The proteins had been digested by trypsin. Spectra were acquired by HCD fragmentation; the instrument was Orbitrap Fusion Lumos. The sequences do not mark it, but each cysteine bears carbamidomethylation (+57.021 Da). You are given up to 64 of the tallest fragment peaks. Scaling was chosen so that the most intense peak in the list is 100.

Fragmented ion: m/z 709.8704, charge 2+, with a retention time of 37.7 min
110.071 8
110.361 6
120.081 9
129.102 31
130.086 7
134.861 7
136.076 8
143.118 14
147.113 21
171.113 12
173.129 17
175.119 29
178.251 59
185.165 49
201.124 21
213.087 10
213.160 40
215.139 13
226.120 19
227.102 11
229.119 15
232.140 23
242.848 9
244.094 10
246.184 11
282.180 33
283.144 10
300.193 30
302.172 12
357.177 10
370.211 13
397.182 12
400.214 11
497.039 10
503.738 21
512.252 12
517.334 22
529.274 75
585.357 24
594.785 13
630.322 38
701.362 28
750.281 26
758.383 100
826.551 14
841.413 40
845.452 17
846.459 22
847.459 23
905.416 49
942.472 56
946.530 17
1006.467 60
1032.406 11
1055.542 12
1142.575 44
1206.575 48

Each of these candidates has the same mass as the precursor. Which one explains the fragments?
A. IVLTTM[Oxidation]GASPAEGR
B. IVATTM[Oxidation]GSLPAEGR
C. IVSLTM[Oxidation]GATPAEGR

IVSLTM[Oxidation]GATPAEGR (C). How many b and y ions does each candidate match? 5 for A, 5 for B and 12 for C.

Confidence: confident
Ion assignments: internal SL-CO (173.13), y1+ (175.12), a2+ (185.17), internal SL (201.12), b2+ (213.16), internal LT (215.14), y2+ (232.14), b3-H2O+ (282.18), b3+ (300.19), internal SLT (302.17), y10++ (503.74), y5-NH3+ (512.25), y5+ (529.27), y12-H2O++ (594.79), y6+ (630.32), y7+ (701.36), y8+ (758.38), y9-CH4SO+ (841.41), y9+ (905.42), y10-CH4SO+ (942.47), y10+ (1006.47), y12+ (1206.58)